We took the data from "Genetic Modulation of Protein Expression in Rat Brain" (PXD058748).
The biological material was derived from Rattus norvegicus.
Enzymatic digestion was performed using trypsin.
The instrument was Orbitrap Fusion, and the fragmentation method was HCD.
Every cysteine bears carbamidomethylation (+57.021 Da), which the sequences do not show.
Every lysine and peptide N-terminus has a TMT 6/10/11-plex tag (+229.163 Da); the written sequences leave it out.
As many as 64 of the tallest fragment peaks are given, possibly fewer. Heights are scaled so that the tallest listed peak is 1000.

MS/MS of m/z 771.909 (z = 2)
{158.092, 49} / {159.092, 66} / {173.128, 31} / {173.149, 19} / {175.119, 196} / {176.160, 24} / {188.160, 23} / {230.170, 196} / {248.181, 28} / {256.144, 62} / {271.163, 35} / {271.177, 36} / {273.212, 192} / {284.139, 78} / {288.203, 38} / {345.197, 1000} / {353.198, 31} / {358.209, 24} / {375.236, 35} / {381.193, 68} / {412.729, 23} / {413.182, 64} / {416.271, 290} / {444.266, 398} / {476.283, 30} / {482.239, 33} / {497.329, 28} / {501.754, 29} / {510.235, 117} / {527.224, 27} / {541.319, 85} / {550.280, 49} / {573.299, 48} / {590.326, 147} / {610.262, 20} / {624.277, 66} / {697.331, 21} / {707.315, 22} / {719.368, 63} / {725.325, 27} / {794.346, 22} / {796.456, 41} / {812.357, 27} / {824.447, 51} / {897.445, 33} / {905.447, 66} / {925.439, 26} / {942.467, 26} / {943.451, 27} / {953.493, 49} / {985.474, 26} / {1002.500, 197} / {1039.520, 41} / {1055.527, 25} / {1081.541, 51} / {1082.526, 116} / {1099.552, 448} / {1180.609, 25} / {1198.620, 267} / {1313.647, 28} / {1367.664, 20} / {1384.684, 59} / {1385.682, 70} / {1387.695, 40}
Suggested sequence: DVPPWENTSLR
Reliability: 0.99
Share of listed intensity explained: 83%; Species: Rattus norvegicus; Observed mass: 1541.803 Da; Order not fixed by the main ion series: none
Peak assignments: y1-NH3 at 158.09, W immonium at 159.09, y1 at 175.12, tag ion at 230.17, int PW-CO at 256.14, y2-NH3 at 271.18, int PW at 284.14, y2 at 288.20, b1 at 345.20, y3-NH3 at 358.21, y3 at 375.24, int PPW at 381.19, int PWE at 413.18, a2 at 416.27, b2 at 444.27, y4 at 476.28, y8^2+ at 501.75, int PPWE at 510.24, int PWEN at 527.22, b3 at 541.32, y9^2+ at 550.28, y5-NH3 at 573.30, y5 at 590.33, int PPWEN at 624.28, y6 at 719.37, int PPWENT at 725.33, a5 at 796.46, b5 at 824.45, y7 at 905.45, b6 at 953.49, y8-NH3 at 985.47, y8 at 1002.50, y9-H2O at 1081.54, y9-NH3 at 1082.53, y9 at 1099.55, y10-H2O at 1180.61, y10 at 1198.62